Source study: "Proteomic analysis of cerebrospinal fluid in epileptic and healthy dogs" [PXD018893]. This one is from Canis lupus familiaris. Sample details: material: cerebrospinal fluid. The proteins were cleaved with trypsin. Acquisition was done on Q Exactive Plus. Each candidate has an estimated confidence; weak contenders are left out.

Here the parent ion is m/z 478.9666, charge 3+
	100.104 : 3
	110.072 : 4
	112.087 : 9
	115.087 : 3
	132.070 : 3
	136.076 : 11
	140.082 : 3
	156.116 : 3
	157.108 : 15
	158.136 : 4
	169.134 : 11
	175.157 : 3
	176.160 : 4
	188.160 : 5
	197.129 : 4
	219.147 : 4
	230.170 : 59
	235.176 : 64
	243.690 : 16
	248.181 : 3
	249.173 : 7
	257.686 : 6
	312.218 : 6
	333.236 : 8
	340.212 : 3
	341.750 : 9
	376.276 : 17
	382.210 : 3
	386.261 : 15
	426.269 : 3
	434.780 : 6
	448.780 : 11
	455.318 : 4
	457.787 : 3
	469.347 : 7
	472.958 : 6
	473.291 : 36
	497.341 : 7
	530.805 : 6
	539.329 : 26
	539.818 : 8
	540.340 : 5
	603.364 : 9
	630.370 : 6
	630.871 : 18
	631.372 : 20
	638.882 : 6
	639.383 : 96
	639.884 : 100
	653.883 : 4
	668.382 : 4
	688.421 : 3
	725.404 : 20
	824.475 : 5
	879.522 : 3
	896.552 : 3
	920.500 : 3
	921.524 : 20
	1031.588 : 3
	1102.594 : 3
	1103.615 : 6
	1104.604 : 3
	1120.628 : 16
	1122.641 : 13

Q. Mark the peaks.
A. 376.276: y(1) +K(tmt) | 668.382: y(3) +EY | 725.404: y(4) +G | 824.475: y(5) +V | 921.524: y(6) +P | 257.686: b(2)^2 +RK(tmt) | 896.552: b(6) | 448.780: b(6)^2 | 497.341: b(2)-NH3 | 249.173: b(2)-NH3^2 | 879.522: b(6)-NH3 | 472.958: precursor-H2O^3 | 473.291: precursor-NH3^3 | 112.087: immonium R-NH3 | 136.076: immonium Y | 230.170: intact tag

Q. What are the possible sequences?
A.
1. RK(tmt)PVGEYK(tmt) - confident

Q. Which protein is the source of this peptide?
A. Serotransferrin (INHCA, A0A8C0TKF4), residues 305 to 312 (shared; other genes: 1).